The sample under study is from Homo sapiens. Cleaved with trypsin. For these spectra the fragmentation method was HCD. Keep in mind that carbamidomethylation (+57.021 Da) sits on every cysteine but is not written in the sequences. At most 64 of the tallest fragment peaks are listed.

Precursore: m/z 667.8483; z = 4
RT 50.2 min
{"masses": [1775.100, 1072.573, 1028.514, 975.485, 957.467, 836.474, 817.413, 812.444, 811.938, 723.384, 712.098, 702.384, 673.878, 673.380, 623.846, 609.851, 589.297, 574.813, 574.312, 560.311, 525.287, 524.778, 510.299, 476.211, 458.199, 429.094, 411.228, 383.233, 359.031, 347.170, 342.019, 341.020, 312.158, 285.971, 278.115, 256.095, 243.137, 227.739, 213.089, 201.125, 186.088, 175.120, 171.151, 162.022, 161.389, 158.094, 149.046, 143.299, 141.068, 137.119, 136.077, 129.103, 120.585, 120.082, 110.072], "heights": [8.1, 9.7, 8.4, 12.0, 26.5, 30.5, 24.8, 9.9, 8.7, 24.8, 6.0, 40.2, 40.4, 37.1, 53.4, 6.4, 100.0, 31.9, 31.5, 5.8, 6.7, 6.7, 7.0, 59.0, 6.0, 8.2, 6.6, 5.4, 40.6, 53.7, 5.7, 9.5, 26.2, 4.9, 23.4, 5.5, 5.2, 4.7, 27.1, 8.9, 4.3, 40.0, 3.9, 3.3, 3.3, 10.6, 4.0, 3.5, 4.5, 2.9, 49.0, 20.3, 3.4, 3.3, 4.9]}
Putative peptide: KSLQEHLPDVVVYNAGTDILEGDR (confidence 99%)
PTMs: none; Calculated monoisotopic mass: 2667.3504 Da; Cleavages seen: 14 of 23; From protein: Histone deacetylase 11 (HDAC11, Q96DB2); Location: 244-267; Measured neutral mass: 2667.364 Da; Stretches of unproven order: K1-H6, P8-D9, Y13-N14, G16-T17, G22-D23
Marked peaks:
589.297  y5
476.211  y4
347.170  y3
623.846  b11^2
136.077  immonium Y
673.878  b12^2 iso1
702.384  y6
175.120  y1
673.380  b12^2
574.813  b10^2 iso1
574.312  b10^2
836.474  b7
213.089  internal PD
957.467  y9-H2O
312.158  internal PDV
723.384  b6
817.413  y7
278.115  internal YN
975.485  y9
158.094  y1-NH3
812.444  b14^2 iso1
201.125  internal SL
811.938  b14^2
1028.514  y10-H2O
510.299  internal PDVVV
524.778  b9^2
411.228  internal PDVV
458.199  y4-H2O
243.137  internal LE
110.072  immonium H
186.088  internal NA